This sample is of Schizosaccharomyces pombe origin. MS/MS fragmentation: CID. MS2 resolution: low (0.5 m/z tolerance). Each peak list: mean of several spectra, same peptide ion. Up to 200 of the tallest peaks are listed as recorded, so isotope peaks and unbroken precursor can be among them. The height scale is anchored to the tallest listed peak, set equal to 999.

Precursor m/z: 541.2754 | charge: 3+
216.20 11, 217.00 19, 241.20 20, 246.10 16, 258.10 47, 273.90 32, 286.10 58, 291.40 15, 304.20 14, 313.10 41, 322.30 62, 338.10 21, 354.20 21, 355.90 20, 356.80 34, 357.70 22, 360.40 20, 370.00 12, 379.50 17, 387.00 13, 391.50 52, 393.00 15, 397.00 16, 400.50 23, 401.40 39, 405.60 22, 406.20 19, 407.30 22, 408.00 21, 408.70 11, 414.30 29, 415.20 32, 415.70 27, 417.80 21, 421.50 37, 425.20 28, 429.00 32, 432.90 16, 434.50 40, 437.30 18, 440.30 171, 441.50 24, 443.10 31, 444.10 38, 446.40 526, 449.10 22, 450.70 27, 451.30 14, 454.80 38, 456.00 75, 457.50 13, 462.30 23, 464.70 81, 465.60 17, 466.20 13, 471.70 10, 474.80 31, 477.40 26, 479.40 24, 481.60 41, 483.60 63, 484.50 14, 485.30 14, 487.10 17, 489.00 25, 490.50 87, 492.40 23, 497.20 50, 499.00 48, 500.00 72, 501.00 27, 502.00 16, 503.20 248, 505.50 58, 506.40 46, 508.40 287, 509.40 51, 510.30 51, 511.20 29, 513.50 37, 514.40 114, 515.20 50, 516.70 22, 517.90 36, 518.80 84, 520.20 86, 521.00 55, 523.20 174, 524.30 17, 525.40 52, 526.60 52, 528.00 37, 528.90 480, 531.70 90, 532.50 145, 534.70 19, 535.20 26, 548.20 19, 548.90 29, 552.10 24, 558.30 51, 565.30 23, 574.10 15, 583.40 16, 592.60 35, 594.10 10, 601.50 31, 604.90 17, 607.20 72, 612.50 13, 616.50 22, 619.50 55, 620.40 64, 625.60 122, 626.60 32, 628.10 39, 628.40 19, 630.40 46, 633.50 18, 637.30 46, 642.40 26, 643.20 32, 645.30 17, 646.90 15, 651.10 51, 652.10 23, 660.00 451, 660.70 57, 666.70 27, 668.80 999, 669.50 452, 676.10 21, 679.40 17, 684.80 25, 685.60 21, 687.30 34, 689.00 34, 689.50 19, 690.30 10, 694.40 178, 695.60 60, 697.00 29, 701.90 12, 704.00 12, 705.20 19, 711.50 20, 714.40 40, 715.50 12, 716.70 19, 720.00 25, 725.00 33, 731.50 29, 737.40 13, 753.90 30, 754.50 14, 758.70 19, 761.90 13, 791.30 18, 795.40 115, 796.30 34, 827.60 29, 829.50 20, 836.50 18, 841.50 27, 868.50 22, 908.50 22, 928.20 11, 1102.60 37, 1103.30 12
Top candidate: DGIPHGHITSVSVM[+15.9949]R
Certainty: 99%
Could also be: none in contention
Mods: oxidation on M14 | Formula: C68H112N22O22S | Intensity explained: 38% | Bonds covered: 6 of 14 | Source protein: N-terminal acetyltransferase A complex catalytic subunit ard1 (ard1, Q9UTI3) | Protein positions: 66-80 | Species: Schizosaccharomyces pombe
Assigned peaks: b3 286.10; y12 3+ 446.40; b9 2+ 464.70; y14 3+ or b5-NH3 503.20; y4 or b10 2+ 508.40; y9-H2O 2+ 514.40; b5 520.20; y9 2+ 523.20; y12-H2O 2+ 660.00; y12 2+ 668.80; y6 694.40; y6 M+1 695.60; b7 714.40; b7 M+1 715.50; y7 795.40; y7 M+1 796.30; y8 908.50; y10 1102.60